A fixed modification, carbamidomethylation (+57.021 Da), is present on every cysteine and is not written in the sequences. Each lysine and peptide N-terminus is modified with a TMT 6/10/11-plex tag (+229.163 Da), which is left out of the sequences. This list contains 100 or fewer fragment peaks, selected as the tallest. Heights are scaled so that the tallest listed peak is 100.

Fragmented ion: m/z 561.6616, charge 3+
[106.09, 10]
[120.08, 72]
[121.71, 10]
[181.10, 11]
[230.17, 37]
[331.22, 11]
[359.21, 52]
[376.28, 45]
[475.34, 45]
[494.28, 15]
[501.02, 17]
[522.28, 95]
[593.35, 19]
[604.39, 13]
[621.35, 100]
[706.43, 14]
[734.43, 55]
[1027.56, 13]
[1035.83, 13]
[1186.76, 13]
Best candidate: EYVLPTFEVK
Estimated confidence: very high
Next best: none found
Elemental formula: C75[13C]8H129N13[15N]2O21; Calculated monoisotopic mass: 1681.9697 Da; Matched intensity: 85%; Bonds covered: 7 of 9; Residues the ladder does not order: P5-F7
Peak labels: 120.08 (imm F) | 230.17 (cleaved tag) | 331.22 (a1) | 359.21 (b1) | 376.28 (y1) | 475.34 (y2) | 494.28 (a2) | 522.28 (b2) | 593.35 (a3) | 604.39 (y3) | 621.35 (b3) | 734.43 (b4)

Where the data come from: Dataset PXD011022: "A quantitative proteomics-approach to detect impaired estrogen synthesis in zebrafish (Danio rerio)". The origin of the sample is Danio rerio. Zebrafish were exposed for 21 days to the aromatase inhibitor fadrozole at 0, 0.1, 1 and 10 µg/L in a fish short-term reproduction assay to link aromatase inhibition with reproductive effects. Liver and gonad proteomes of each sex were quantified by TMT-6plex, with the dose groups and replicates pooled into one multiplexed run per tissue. Sample details: material: liver; time: 21 days exposure. The protein sample was treated with trypsin for digestion. MS/MS acquired on Q Exactive.